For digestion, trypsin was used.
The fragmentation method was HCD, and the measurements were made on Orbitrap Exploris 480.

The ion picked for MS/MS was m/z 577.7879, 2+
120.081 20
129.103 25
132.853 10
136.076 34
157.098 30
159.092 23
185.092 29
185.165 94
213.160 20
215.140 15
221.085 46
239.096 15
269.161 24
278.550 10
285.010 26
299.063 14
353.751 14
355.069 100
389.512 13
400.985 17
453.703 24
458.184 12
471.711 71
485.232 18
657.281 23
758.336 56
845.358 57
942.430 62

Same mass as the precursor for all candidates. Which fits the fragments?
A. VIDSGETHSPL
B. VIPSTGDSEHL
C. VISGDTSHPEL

B, i.e. VIPSTGDSEHL.

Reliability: confident
Assigned peaks:
  157.098 internal PS-CO
  185.092 internal PS
  185.165 a2
  213.160 b2
  269.161 y2
  471.711 y9 2+
  485.232 y4
  657.281 y6
  758.336 y7
  845.358 y8
  942.430 y9